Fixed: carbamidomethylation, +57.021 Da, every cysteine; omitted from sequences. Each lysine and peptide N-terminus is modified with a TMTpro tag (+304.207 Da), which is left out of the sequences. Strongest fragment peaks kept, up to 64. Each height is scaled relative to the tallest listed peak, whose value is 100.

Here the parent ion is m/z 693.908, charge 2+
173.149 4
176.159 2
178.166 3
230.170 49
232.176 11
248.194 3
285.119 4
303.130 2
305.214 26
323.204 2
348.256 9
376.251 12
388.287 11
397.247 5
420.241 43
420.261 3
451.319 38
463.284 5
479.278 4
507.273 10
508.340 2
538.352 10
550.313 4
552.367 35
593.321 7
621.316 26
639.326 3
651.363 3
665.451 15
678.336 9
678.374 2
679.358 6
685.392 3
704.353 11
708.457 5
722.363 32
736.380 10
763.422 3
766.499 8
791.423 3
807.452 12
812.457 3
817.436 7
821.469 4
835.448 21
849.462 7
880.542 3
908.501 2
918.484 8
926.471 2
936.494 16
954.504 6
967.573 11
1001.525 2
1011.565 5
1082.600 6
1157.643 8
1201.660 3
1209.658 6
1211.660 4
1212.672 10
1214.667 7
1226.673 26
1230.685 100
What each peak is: y1 (451.319) | y2 (538.352) | y4 (708.457) | y6 (880.542) | y7 (967.573) | b1 (420.241) | b2 (507.273) | b4 (679.358) | b5 (736.380) | b6 (849.462) | b7 (936.494) | b7-H2O (918.484) | a2 (479.278) | a3 (550.313) | a4 (651.363) | a6 (821.469) | a7 (908.501) | p-NH3++ (685.392) | cleaved tag (305.214)
Candidate: DSATGLSK
Confidence: 50%
Other candidates: ASSEGLSK, 20%

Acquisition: Sample from Mus musculus. The sample: material: chondrocytes; extract: total protein (unenriched); fraction: 03. Cleavage enzyme: trypsin. MS/MS acquired on Orbitrap Fusion Lumos.